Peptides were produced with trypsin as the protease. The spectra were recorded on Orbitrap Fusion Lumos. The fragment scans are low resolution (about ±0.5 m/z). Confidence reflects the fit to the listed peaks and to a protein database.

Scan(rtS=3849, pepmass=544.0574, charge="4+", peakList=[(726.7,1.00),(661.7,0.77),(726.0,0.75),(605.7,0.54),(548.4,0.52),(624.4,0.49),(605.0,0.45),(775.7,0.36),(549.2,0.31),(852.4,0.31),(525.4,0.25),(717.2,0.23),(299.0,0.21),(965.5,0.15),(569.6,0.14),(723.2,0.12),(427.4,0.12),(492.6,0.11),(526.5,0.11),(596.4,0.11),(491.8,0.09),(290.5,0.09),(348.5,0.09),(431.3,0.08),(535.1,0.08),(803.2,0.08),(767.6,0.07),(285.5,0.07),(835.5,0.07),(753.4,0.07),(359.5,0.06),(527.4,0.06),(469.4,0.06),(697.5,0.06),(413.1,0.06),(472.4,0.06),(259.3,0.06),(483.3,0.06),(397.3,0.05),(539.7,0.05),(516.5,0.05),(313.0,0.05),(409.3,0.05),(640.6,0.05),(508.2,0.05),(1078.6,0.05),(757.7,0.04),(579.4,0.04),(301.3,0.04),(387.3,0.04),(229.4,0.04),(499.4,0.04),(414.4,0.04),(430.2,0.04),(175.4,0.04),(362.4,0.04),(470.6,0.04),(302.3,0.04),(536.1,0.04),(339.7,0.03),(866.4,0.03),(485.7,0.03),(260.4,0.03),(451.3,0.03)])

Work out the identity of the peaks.
m/z 175.4: y1 +R
m/z 359.5: y3 +LA
m/z 472.4: y4 +L
m/z 569.6: y5 +P
m/z 640.6: y6 +A
m/z 697.5: y7 +G
m/z 491.8: y9^2 +ER
m/z 548.4: y10^2 +L
m/z 605.0: y11^2 +L
m/z 661.7: y12^2 +L
m/z 726.0: y13^2 +E
m/z 775.7: y14^2 +V
m/z 397.3: b4
m/z 525.4: b5 +Q
m/z 624.4: b6 +V
m/z 723.2: b7 +V
m/z 362.4: b7^2
m/z 852.4: b8 +E
m/z 965.5: b9 +L
m/z 1078.6: b10 +L
m/z 767.6: b14^2
m/z 803.2: b15^2 +A
m/z 717.2: y13-18^2
m/z 508.2: b5-17
m/z 526.5: b5 isotope

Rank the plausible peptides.
SGHDQVVELLLERGAPLLAR [99%]

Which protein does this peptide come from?
Ankyrin-2 isoform X1 (ANK2, A0ABM5GJJ7), residues 326 to 345.

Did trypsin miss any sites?
The number of missed sites is 1: after R13.